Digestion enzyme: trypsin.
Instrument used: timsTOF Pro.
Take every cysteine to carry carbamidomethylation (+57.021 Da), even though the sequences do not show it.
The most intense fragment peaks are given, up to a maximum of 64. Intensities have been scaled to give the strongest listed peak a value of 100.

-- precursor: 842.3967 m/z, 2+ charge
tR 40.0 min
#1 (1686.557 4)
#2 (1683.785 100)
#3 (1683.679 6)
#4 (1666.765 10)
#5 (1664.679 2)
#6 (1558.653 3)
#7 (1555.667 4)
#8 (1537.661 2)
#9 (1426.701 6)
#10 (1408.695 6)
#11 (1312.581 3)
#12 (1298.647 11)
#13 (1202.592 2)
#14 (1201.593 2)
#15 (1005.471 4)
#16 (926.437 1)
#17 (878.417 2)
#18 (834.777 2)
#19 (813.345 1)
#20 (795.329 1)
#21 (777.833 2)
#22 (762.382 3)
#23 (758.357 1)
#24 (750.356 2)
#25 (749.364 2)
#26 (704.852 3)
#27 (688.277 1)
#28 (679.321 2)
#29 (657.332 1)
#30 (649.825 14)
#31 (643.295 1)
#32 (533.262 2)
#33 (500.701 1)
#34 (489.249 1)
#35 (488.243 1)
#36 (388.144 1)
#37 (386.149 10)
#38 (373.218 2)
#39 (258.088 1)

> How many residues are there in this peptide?
It contains 14 residues.

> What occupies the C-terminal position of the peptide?
Arginine (R)

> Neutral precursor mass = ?
1682.779 Da. Working: subtract the proton mass 1.00728 from the m/z, then multiply by 2.

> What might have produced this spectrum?
CPQPPVQQNFDPTR - near certain, 99%

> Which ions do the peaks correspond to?
b2	258.088
y3	373.218
b3	386.149
y4	488.243
y11++	649.825
b6	679.321
y12-H2O++	704.852
y6	749.364
y13++	762.382
y8	1005.471
y10	1201.593
y10 M+1	1202.592
y11	1298.647
y12-H2O	1408.695
y12	1426.701
parent	1683.785

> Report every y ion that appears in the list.
y3, y4, y6, y8, y10, y11, y12 and y13.

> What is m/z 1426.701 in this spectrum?
The peak at m/z 1426.701 is assigned to y12, which represents the last 12 residues (QPPVQQNFDPTR), charge 1+.

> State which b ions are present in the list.
b2, b3 and b6.